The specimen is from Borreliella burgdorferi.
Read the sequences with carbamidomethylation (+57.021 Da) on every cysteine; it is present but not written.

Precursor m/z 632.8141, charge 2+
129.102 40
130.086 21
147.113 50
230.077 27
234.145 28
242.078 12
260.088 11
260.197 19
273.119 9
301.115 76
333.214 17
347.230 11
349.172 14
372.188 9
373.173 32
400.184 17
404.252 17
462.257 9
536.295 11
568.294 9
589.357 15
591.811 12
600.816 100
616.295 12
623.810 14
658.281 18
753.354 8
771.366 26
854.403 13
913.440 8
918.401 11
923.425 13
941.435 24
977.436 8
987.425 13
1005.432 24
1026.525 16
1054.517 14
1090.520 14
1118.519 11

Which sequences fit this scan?
EERNELM(+15.99)SIK
Estimated probability: 0.99

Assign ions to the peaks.
129.102 y1-H2O+ | 130.086 y1-NH3+ | 147.113 y1+ | 260.197 y2+ | 347.230 y3+ | 536.295 y9-CH4SO++ | 568.294 y9++ | 600.816 precursor-CH4SO++ | 623.810 precursor-H2O++ | 658.281 b5+ | 753.354 b6-H2O+ | 771.366 b6+ | 854.403 b7-CH4SO+ | 918.401 b7+ | 941.435 b8-CH4SO+ | 977.436 a8+ | 987.425 b8-H2O+ | 1005.432 b8+ | 1054.517 b9-CH4SO+ | 1090.520 a9+ | 1118.519 b9+

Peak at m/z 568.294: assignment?
What appears at m/z 568.294 is y9++, namely the last 9 residues (ERNELMSIK), charge 2+.

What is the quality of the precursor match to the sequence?
A theoretical m/z of 632.8137 puts the error at +0.6 ppm.

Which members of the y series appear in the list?
y1, y2, y3 and y9.